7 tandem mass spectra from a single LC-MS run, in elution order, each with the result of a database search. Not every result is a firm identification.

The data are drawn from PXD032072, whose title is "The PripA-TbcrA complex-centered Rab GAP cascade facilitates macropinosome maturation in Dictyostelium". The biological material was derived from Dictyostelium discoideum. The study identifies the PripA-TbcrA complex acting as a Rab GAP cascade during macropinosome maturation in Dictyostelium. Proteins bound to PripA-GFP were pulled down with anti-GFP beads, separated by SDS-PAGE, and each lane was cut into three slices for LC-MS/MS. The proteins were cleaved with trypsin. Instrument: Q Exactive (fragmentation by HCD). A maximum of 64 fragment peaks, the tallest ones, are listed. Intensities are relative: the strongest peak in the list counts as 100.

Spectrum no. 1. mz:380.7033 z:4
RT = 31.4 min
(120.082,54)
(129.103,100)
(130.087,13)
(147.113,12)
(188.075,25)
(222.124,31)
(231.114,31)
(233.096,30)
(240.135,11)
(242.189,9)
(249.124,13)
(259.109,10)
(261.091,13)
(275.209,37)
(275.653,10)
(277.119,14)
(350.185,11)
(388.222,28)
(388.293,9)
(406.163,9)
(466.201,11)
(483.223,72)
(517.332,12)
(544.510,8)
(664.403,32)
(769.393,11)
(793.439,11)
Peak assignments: none made
Candidates: not identified

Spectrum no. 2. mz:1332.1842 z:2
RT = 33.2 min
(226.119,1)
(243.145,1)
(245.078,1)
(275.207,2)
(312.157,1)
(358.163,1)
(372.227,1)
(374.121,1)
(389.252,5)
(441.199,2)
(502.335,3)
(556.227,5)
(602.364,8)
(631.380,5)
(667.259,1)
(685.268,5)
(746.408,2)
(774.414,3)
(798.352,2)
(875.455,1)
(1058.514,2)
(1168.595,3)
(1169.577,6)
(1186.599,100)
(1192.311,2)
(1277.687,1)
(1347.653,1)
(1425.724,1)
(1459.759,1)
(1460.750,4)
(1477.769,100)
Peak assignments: none made
Candidates: no confident match

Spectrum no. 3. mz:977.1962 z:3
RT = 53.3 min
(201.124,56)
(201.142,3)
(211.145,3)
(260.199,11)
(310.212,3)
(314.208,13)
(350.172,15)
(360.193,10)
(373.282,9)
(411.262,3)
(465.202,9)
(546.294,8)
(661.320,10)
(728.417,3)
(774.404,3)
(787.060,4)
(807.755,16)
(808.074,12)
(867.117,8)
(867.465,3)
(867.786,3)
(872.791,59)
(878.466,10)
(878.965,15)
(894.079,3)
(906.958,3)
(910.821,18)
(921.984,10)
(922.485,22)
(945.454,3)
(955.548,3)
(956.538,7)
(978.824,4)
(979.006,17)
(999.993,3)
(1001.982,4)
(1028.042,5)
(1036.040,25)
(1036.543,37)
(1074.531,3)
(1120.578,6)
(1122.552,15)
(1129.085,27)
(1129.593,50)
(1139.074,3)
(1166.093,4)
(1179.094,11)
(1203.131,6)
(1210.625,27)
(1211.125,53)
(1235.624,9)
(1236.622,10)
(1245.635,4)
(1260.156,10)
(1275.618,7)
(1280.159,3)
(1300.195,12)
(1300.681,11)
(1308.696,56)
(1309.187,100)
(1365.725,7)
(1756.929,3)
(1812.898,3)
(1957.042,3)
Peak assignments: none made
Candidates: unknown

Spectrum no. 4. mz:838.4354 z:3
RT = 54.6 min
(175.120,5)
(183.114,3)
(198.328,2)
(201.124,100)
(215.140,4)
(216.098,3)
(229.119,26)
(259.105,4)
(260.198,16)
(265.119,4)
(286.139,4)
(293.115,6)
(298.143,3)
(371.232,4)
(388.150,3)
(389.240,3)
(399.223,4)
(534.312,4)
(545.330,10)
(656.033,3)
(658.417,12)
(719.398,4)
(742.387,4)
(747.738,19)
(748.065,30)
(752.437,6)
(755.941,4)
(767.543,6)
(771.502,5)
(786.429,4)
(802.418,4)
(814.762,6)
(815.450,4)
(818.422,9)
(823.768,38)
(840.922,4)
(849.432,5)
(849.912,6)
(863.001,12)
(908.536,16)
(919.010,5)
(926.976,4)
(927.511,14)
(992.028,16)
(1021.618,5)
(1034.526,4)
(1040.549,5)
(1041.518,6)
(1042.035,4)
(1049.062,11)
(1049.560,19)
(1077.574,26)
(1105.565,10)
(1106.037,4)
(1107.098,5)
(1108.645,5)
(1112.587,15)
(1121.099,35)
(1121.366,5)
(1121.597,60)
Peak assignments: none made
Candidates: no reliable match

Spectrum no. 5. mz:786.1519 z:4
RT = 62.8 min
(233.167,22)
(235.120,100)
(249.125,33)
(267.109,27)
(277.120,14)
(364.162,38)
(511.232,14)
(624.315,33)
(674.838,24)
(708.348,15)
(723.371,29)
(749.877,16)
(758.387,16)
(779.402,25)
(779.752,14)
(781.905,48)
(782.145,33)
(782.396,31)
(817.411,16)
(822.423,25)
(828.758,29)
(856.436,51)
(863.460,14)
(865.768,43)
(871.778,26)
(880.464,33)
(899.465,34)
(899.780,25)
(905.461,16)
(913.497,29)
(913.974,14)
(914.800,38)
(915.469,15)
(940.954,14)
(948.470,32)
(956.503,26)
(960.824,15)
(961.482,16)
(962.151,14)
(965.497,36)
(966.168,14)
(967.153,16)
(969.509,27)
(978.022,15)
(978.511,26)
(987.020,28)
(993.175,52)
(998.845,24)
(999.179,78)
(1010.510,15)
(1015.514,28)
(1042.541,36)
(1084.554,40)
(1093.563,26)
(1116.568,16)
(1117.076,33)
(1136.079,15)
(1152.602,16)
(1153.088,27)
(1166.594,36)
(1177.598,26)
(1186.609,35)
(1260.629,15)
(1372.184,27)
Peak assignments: none made
Candidates: no peptide assigned

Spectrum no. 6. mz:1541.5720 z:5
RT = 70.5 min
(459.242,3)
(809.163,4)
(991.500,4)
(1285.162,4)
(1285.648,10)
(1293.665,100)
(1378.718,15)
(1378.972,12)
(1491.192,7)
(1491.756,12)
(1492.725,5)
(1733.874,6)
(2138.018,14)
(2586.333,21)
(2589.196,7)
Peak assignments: none made
Candidates: none found

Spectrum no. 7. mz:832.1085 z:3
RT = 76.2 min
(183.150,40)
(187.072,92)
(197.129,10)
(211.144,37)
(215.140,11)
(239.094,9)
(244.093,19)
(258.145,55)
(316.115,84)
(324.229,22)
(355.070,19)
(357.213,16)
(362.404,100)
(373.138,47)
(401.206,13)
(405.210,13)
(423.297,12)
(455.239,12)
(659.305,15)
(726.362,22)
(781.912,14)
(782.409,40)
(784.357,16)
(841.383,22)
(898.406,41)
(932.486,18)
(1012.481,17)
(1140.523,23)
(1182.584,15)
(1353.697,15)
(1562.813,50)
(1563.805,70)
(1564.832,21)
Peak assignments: none made
Candidates: not identified